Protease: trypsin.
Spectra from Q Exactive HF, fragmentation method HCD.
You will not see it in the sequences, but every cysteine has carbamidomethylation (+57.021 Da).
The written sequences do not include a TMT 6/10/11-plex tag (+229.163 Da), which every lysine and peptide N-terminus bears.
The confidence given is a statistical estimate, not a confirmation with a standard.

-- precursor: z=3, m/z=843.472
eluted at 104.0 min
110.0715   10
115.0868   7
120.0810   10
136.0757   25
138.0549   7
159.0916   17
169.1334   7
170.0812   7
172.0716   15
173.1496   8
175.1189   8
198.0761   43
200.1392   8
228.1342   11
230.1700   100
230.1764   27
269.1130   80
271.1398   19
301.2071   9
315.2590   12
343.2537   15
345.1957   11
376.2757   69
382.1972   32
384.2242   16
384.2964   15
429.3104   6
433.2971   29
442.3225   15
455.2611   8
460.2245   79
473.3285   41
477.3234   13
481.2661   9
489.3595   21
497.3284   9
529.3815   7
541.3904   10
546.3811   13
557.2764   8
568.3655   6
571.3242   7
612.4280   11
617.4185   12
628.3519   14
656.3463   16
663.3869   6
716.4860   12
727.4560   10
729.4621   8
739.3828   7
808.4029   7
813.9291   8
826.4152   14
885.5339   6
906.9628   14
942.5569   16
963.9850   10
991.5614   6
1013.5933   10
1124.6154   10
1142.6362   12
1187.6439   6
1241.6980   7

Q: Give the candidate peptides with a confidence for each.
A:
* LVVADREEVEQEADNILK | 0.99

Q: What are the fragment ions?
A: intact tag = 230.17, a1 = 315.26, b1 = 343.25, y1 = 376.28, b2 = 442.32, y2 = 489.36, b3 = 541.39, b8++ = 571.32, b4 = 612.43, y4 = 716.49, b5 = 727.46, b12++ = 813.93, b14++ = 906.96, b15++ = 963.99, b8-NH3 = 1124.62